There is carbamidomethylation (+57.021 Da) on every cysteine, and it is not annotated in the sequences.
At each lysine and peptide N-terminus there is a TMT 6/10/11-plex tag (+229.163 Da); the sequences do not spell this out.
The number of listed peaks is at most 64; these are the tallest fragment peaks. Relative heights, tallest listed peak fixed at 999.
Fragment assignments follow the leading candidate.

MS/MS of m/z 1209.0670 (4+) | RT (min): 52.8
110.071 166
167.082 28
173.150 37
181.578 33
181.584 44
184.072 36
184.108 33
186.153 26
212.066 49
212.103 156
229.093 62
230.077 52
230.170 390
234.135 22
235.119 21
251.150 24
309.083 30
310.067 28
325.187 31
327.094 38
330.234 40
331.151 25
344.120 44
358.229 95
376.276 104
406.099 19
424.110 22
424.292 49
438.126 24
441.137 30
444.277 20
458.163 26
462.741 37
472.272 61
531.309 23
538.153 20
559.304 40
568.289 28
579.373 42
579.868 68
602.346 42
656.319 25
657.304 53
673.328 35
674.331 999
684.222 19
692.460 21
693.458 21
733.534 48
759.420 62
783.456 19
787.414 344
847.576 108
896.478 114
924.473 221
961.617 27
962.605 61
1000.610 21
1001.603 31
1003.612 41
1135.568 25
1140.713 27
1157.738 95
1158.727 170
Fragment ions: 376.276 y1 +K; 733.534 y2 +K; 847.576 y3 +N; 424.292 y3++; 961.617 y4 +N; 1157.738 y6 +PV; 579.373 y6++; 358.229 b1 +Q; 472.272 b2 +N; 559.304 b3 +S; 674.331 b4 +D; 787.414 b5 +I; 924.473 b6 +H; 462.741 b6++; 1135.568 b8 +PN; 568.289 b8++; 1140.713 y6-NH3; 656.319 b4-H2O; 657.304 b4-NH3; 330.234 a1; 444.277 a2; 531.309 a3; 759.420 a5; 896.478 a6; 184.108 int PN-CO; 212.103 int PN; 229.093 int NN; 230.077 int ND; 235.119 int HP; 251.150 int IH; 325.187 int PNI; 344.120 int NND; 458.163 int NNDN; 110.071 immonium H; 230.170 whole tag
Top hit: QNSDIHPNINNDNNDNNENNDNNENNDNNIPVNNKK
Est. probability: 90%
Other candidates: nothing close
Formula: C185[13C]12H309N62[15N]3O77
Error: -3.9 ppm
Share of listed intensity explained: 78%
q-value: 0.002
From protein: MSP7-like protein (PF3D7_1334500, Q8IDY3)
Protein positions: 337-372
Organism: Plasmodium falciparum
Neutral mass: 4832.239 Da

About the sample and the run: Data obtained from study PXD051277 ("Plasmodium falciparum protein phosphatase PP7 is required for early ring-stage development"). Sample source (organism): Plasmodium falciparum 3D7. Experimental condition: strain: 3D7 DiCre PP7-HA:loxP; material: schizonts (saponin-lysed parasite pellet); medium: RPMI 1640 with Albumax II in human erythrocytes; extract: SMOAC phosphopeptide enrichment, basic reversed-phase fractionation; tmt channels: vehicle (DMSO) vs rapamycin-induced PP7 disruption, 5 each; fraction: fraction 4. Proteolysis was carried out with trypsin. For these measurements the instrument was Orbitrap Eclipse and fragmentation was done by HCD.